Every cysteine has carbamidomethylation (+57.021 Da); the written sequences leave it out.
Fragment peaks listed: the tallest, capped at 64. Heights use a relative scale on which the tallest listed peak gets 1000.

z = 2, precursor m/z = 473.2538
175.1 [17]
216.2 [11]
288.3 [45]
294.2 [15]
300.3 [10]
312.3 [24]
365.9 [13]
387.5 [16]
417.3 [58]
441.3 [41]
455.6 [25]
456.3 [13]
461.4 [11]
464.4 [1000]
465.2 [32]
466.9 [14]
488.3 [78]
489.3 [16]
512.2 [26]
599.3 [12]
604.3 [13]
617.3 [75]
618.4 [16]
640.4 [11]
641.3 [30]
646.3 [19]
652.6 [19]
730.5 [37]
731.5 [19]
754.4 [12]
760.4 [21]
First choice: QSIEAEIR
Certainty: 0.99
Elemental formula: C39H68N12O15 | Share of listed intensity explained: 84% | Backbone bonds with an ion: 5 of 7 | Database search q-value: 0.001 | Precursor neutral mass: 944.493 Da
Peak assignments:
- p-H2O^2, 464.4
- y4, 488.3
- y5, 617.3
- y3, 417.3
- y2, 288.3
- b4-NH3, 441.3
- y6, 730.5
- b6-NH3, 641.3
- b5-NH3, 512.2
- b3-NH3, 312.3
- y6 M+1, 731.5
- y4 M+1, 489.3
- y5 M+1, 618.4

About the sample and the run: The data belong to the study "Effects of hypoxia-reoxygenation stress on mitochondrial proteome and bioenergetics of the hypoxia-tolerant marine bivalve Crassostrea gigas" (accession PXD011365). Sampled organism(s): Magallana gigas. Recorded for this sample: material: gill mitochondria; extract: phosphoprotein-enriched mitochondrial proteins. Digest: trypsin. Low-resolution MS/MS; allow 0.5 m/z on fragment masses.